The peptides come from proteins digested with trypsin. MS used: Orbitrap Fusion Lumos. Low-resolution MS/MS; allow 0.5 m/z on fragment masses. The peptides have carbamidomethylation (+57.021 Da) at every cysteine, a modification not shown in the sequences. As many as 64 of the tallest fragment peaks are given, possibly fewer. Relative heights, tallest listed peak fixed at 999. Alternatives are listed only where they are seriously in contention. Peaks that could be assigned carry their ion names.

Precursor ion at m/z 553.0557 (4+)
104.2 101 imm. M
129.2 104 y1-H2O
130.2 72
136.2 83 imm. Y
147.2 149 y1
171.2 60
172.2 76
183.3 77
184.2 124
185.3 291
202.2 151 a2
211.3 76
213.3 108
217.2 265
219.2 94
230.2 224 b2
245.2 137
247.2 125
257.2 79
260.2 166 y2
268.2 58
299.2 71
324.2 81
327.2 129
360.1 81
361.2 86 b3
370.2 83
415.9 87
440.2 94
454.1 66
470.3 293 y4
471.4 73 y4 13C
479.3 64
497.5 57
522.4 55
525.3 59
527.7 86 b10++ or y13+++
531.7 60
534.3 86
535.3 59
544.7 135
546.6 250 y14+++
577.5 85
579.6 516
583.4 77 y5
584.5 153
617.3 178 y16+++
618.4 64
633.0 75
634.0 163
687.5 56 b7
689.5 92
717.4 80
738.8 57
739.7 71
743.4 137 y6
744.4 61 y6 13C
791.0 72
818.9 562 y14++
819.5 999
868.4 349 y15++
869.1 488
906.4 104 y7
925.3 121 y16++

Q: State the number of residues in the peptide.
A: 19 residues.

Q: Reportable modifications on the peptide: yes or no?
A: None.

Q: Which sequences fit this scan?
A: NDMLVGGIRPHLYCLPILK [almost certain]

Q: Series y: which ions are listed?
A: y1, y2, y4, y5, y6, y7, y14, y15 and y16.

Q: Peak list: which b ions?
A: b2, b3 and b7.